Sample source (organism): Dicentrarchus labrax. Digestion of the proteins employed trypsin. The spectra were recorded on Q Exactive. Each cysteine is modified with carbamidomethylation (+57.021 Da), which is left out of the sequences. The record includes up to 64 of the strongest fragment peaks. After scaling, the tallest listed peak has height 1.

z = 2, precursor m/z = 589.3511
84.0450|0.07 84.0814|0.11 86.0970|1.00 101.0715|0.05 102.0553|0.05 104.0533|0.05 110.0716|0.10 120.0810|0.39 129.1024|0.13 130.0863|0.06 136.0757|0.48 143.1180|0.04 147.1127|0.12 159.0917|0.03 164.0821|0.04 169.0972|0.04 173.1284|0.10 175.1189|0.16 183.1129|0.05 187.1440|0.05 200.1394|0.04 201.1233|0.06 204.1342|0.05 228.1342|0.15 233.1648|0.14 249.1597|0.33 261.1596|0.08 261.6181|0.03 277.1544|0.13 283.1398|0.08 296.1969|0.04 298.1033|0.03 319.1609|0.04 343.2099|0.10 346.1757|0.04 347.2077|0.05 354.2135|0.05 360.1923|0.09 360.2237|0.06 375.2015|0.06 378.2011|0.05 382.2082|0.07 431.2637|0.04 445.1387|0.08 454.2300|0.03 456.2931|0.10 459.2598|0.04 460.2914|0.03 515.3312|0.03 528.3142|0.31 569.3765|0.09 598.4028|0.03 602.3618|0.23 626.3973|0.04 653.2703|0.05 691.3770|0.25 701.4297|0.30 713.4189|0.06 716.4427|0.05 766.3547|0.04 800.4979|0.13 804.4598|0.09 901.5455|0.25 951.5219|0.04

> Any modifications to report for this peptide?
No.

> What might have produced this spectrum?
1) LYTVVSQLVR | secure

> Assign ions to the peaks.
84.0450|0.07[imm. Q-NH3] 84.0814|0.11[?] 86.0970|1.00[imm. L/I] 101.0715|0.05[imm. Q] 102.0553|0.05[?] 104.0533|0.05[?] 110.0716|0.10[?] 120.0810|0.39[?] 129.1024|0.13[?] 130.0863|0.06[?] 136.0757|0.48[imm. Y] 143.1180|0.04[?] 147.1127|0.12[?] 159.0917|0.03[?] 164.0821|0.04[?] 169.0972|0.04[?] 173.1284|0.10[internal TV-CO] 175.1189|0.16[y1] 183.1129|0.05[internal TV-H2O] 187.1440|0.05[?] 200.1394|0.04[?] 201.1233|0.06[internal TV] 204.1342|0.05[?] 228.1342|0.15[?] 233.1648|0.14[?] 249.1597|0.33[a2] 261.1596|0.08[?] 261.6181|0.03[?] 277.1544|0.13[b2] 283.1398|0.08[?] 296.1969|0.04[?] 298.1033|0.03[?] 319.1609|0.04[?] 343.2099|0.10[?] 346.1757|0.04[?] 347.2077|0.05[?] 354.2135|0.05[?] 360.1923|0.09[b3-H2O] 360.2237|0.06[?] 375.2015|0.06[?] 378.2011|0.05[b3] 382.2082|0.07[?] 431.2637|0.04[?] 445.1387|0.08[?] 454.2300|0.03[?] 456.2931|0.10[?] 459.2598|0.04[b4-H2O] 460.2914|0.03[?] 515.3312|0.03[y4] 528.3142|0.31[?] 569.3765|0.09[?] 598.4028|0.03[?] 602.3618|0.23[y5] 626.3973|0.04[?] 653.2703|0.05[?] 691.3770|0.25[?] 701.4297|0.30[y6] 713.4189|0.06[?] 716.4427|0.05[?] 766.3547|0.04[?] 800.4979|0.13[y7] 804.4598|0.09[?] 901.5455|0.25[y8] 951.5219|0.04[?]

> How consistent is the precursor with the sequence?
Using the theoretical m/z of 589.3506, one obtains an error of +0.8 ppm.